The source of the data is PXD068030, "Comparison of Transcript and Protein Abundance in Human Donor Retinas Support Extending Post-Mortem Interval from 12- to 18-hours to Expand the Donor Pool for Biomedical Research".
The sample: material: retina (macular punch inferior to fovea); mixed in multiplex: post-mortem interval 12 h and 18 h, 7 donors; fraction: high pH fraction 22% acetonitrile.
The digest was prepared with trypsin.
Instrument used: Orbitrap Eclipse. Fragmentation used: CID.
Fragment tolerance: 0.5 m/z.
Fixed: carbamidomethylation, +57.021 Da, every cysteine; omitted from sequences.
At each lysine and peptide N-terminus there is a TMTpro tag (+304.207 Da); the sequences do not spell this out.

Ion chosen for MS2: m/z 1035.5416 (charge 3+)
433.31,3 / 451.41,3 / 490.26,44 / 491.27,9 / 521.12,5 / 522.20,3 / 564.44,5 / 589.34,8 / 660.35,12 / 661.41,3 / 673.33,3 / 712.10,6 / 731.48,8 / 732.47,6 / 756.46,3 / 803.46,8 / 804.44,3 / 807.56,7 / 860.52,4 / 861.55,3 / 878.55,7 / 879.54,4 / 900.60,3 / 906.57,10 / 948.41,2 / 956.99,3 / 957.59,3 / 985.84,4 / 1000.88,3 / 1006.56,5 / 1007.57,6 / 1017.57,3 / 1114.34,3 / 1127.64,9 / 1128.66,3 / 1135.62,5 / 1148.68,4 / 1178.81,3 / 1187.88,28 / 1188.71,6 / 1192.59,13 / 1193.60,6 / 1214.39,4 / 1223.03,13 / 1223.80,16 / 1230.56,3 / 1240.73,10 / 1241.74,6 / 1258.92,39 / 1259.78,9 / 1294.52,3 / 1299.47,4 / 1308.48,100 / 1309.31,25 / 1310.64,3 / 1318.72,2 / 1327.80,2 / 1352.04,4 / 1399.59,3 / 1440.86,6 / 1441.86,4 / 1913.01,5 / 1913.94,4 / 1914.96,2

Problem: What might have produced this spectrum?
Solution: QLGEAGPAVLSIDEDIGEQFAAVSLDR
Est. probability: 0.99

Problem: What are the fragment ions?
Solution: 433.31 b1 | 490.26 y4 | 491.27 y4 13C | 589.34 y5 | 660.35 y6 | 661.41 y6 13C | 731.48 y7 | 732.47 b4 | 803.46 b5 | 804.44 b5 13C | 860.52 b6 | 878.55 y8 | 879.54 y8 13C | 900.60 b15 2+ | 956.99 b16 2+ | 957.59 b7 | 1006.56 y9 | 1127.64 b9 | 1128.66 b9 13C | 1135.62 y10 | 1187.88 b20 2+ | 1192.59 y11 | 1193.60 y11 13C | 1223.03 b21 2+ | 1240.73 b10 | 1241.74 b10 13C | 1258.92 b22 2+ | 1308.48 b23 2+ | 1310.64 b11-NH3 | 1327.80 b11 | 1440.86 b12 | 1441.86 b12 13C | 1913.01 b16 | 1913.94 b16 13C